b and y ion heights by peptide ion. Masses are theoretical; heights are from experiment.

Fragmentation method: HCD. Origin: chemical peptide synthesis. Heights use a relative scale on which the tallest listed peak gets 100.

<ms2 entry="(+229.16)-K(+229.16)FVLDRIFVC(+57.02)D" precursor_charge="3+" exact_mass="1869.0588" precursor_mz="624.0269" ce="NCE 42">
<masses>134.045 294.075 294.218 367.752 393.144 417.286 473.828 531.342 609.392 665.934 739.468 789.003 809.397 833.565 924.424 1037.508 1061.676 1136.577 1283.645</masses>
<heights>11 77 46 48 5 48 41 100 18 5 18 4 54 5 7 18 12 14 20</heights>
<label>"y1+" "y2+" "b1++" "b2++" "y3+" "b3++" "b4++" "b5++" "b6++" "b7++" "b8++" "b9++" "y6+" "b3+" "y7+" "y8+" "b5+" "y9+" "y10+"</label>
</ms2>

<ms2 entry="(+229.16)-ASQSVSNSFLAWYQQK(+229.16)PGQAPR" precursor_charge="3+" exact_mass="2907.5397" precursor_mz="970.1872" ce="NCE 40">
<masses>175.119 272.172 301.207 343.209 388.239 491.803 516.298 528.289 603.330 619.862 625.342 701.394 702.398 789.430 794.433 829.952 903.473 982.600 990.505 1110.658 1137.574 1238.717 1250.658 1304.677 1321.695 1401.780 1587.859 1658.896 1771.980</masses>
<heights>31 25 36 15 24 6 34 6 68 5 100 14 64 37 14 13 37 24 63 25 48 34 33 6 29 35 19 12 5</heights>
<label>"y1+" "y2+" "b1+" "y3+" "b2+" "y7++" "b3+" "y5+" "b4+" "y9++" "y6+" "y10++" "b5+" "b6+" "y11++" "y12++" "b7+" "y7+" "b8+" "y8+" "b9+" "y9+" "b10+" "y21++" "b11+" "y10+" "y11+" "y12+" "y13+"</label>
</ms2>

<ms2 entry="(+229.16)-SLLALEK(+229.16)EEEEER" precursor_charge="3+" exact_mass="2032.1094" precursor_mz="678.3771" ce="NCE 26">
<masses>175.119 304.162 317.202 430.286 433.204 543.370 562.247 589.299 607.400 614.407 653.820 671.921 691.289 736.442 745.880 800.964 802.422 856.534 858.964 865.485 930.006</masses>
<heights>32 53 11 5 9 8 12 25 10 10 6 17 6 23 8 26 10 10 13 100 61</heights>
<label>"y1+" "y2+" "b1+" "b2+" "y3+" "b3+" "y4+" "y7++" "b7++" "b4+" "y8++" "b8++" "y5+" "b9++" "y10++" "b10++" "y11++" "b6+" "y12++" "b11++" "b12++"</label>
</ms2>

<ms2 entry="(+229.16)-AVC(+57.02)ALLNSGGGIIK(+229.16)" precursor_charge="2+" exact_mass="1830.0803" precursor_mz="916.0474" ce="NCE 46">
<masses>301.207 376.276 400.276 489.360 560.306 602.444 631.344 659.465 744.428 773.508 857.512 860.540 971.555 974.583</masses>
<heights>100 42 50 19 65 2 48 2 21 3 5 3 2 2</heights>
<label>"b1+" "y1+" "b2+" "y2+" "b3+" "y3+" "b4+" "y4+" "b5+" "y6+" "b6+" "y7+" "b7+" "y8+"</label>
</ms2>

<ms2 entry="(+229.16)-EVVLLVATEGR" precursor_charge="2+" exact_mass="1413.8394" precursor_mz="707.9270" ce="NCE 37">
<masses>175.119 232.140 359.213 361.183 458.281 462.231 533.268 557.350 632.336 670.434 745.420 783.518 858.504 882.586 953.623 957.573 1054.671 1056.641 1183.714 1240.735</masses>
<heights>37 78 95 6 65 9 21 71 24 98 32 100 49 47 22 51 7 55 3 8</heights>
<label>"y1+" "y2+" "b1+" "y3+" "b2+" "y4+" "y5+" "b3+" "y6+" "b4+" "y7+" "b5+" "y8+" "b6+" "b7+" "y9+" "b8+" "y10+" "b9+" "b10+"</label>
</ms2>

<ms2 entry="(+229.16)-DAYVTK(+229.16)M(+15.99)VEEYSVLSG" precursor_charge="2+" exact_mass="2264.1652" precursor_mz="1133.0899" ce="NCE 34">
<masses>276.155 345.197 416.234 579.298 678.366 691.891 756.413 779.414 820.934 902.466 945.982 995.516 1052.058 1095.574 1136.672</masses>
<heights>7 70 28 48 37 13 35 17 67 65 100 37 19 13 9</heights>
<label>"y3+" "b1+" "b2+" "b3+" "b4+" "b8++" "b9++" "b5+" "b10++" "b11++" "b12++" "b13++" "b14++" "b15++" "b6+"</label>
</ms2>

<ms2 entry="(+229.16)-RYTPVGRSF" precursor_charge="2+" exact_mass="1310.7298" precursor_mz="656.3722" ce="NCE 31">
<masses>166.086 253.118 386.271 423.755 466.241 530.317 549.335 565.309 573.833 650.382 662.362 763.410 846.503 903.525 926.473</masses>
<heights>14 23 58 8 6 100 9 39 34 18 41 22 13 13 93</heights>
<label>"y1+" "y2+" "b1+" "b5++" "y4+" "b7++" "b2+" "y5+" "b8++" "b3+" "y6+" "y7+" "b5+" "b6+" "y8+"</label>
</ms2>

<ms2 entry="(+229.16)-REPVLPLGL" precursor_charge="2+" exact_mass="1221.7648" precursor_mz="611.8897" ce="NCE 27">
<masses>132.102 189.123 302.207 356.221 386.271 399.260 412.763 461.290 512.344 515.314 517.832 546.342 708.465 711.435 824.519 1034.656 1091.677</masses>
<heights>3 9 4 4 6 87 39 40 10 19 100 55 8 8 38 3 1</heights>
<label>"y1+" "y2+" "y3+" "b4++" "b1+" "y4+" "b5++" "b6++" "y5+" "b2+" "b7++" "b8++" "y7+" "b4+" "b5+" "b7+" "b8+"</label>
</ms2>